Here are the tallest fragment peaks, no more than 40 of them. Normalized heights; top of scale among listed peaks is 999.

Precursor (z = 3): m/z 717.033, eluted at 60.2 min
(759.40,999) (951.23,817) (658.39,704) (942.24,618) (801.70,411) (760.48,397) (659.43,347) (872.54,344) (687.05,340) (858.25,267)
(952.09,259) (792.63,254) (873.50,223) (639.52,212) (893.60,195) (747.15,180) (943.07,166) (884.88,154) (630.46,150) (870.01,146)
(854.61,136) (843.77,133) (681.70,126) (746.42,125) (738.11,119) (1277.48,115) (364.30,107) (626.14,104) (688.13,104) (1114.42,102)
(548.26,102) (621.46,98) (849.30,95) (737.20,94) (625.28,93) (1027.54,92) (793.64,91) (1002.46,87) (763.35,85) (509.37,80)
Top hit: TFDAISKTYSYLTPDLWK [almost certain]
PTMs: none
Calculated mass: 2148.0779 Da
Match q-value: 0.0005
Taxon: Homo sapiens
Neutral mass: 2148.077 Da
Cleavage: one end was not made by the enzyme
Order taken from the database: T1-F2, S6-K7, T8-Y9, P14-W17
Peak identities:
(759.40,999)(y_6) (951.23,817)(y_16 2+) (658.39,704)(y_5) (942.24,618)(y_16-H2O 2+) (801.70,411)(y_13 2+) (760.48,397)(y_6 iso1) (659.43,347)(y_5 iso1) (872.54,344)(y_7) (687.05,340)(b_12-H2O 2+) (858.25,267)(y_14 2+)
(952.09,259)(unknown) (792.63,254)(y_13-H2O 2+) (873.50,223)(y_7 iso1) (639.52,212)(b_11 2+) (893.60,195)(y_15 2+) (747.15,180)(unknown) (943.07,166)(unknown) (884.88,154)(unknown) (630.46,150)(b_11-H2O 2+) (870.01,146)(unknown)
(854.61,136)(unknown) (843.77,133)(unknown) (681.70,126)(unknown) (746.42,125)(b_13 2+ or b_7-NH3) (738.11,119)(unknown) (1277.48,115)(b_11) (364.30,107)(b_3) (626.14,104)(unknown) (688.13,104)(unknown) (1114.42,102)(b_10)
(548.26,102)(b_5) (621.46,98)(unknown) (849.30,95)(unknown) (737.20,94)(unknown) (625.28,93)(unknown) (1027.54,92)(b_9) (793.64,91)(unknown) (1002.46,87)(b_17 2+) (763.35,85)(b_7) (509.37,80)(unknown)

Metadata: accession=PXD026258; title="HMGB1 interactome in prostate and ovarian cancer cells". The analysed material came from Homo sapiens. Sample conditions: material: cancer cells. The digestion used trypsin. Instrument and fragmentation method: LTQ Orbitrap Velos, CID. Fragment tolerance: 0.5 m/z.